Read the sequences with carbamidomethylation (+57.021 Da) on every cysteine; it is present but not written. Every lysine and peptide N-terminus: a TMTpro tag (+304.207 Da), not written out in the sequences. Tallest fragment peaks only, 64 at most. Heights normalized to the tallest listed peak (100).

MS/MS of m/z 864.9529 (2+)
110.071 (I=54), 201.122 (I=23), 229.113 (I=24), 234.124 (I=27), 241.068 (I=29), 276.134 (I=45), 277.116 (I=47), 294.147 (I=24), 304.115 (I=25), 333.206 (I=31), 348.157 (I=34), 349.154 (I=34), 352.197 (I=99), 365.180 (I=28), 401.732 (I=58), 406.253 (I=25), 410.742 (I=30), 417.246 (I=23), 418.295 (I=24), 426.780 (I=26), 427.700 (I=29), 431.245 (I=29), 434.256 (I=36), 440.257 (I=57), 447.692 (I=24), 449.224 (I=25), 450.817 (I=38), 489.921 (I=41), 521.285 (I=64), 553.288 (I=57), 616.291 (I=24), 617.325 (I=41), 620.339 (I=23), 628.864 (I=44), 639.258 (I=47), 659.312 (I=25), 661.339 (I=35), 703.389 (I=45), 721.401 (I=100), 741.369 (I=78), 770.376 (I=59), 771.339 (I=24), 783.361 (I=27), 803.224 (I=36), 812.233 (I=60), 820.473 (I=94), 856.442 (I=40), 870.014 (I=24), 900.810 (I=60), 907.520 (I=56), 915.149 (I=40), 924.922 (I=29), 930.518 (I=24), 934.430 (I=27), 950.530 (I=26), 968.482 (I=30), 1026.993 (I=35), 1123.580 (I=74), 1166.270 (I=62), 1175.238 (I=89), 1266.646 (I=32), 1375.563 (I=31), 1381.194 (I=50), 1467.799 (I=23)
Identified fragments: y2 +QF = 294.147 | y3 +A = 365.180 | b1 +E = 434.256 | b2 +S = 521.285 | b4 +IS = 721.401 | b5 +V = 820.473 | b6 +S = 907.520 | b8 +SE = 1123.580 | y2-H2O = 276.134 | y2-NH3 = 277.116 | y3-NH3 = 348.157 | b4-H2O = 703.389 | p-NH3++ = 856.442 | int. SSE = 304.115
Best candidate: ESISVSSEQLAQF 99%
PTMs: only the fixed ones; Monoisotopic mass: 1727.8902 Da; Precursor mass error: +0.6 ppm; Share of listed intensity explained: 27%; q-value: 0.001; Source protein: Carbonic anhydrase 1 (CA1, P00915); Position in protein: 215-227; Organism: Homo sapiens; Precursor neutral mass: 1727.891 Da; Order taken from the database: I3-S4, S7-E8, Q9-L10, Q12-F13

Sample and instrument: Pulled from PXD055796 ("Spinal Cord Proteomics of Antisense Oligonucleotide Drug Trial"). This one is from Homo sapiens. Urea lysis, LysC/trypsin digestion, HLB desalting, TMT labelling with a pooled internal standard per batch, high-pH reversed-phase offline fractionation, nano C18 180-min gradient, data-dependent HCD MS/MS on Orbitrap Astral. Sample conditions: run type: fraction series; material: spinal cord tissue; extract: high-pH reversed-phase peptide fraction; fraction: 56. Enzyme used for proteolysis: trypsin. Acquisition: HCD on Orbitrap Astral.